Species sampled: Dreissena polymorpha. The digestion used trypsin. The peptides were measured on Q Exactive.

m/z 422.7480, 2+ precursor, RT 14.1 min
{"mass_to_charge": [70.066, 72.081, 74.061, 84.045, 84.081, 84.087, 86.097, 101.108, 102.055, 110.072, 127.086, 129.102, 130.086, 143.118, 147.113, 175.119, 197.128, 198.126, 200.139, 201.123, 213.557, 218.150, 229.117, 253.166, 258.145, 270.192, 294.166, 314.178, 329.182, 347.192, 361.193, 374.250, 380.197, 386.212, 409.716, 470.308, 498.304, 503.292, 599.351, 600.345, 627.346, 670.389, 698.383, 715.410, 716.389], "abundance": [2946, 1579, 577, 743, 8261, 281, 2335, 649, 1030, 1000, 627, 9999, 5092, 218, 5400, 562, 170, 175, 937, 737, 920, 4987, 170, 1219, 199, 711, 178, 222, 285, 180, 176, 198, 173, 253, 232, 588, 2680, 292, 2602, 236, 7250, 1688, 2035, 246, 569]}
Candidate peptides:
1. DIRIEAK (prob. 0.60)
2. something else (prob. 0.40)
Assigned peaks:
y_1-H2O 129.102
imm K-NH3 84.081
b_5 627.346
y_1 147.113
y_1-NH3 130.086
y_2 218.150
b_4 498.304
y_5-NH3 599.351
imm L/I 86.097
b_6 698.383
a_6 670.389
imm E 102.055
y_2-H2O 200.139
imm E-H2O 84.045
a_2 201.123
int(IR) 270.192
imm K 101.108
a_4 470.308
y_3-H2O 329.182
b_5++ 314.178
y_3 347.192
b_2 229.117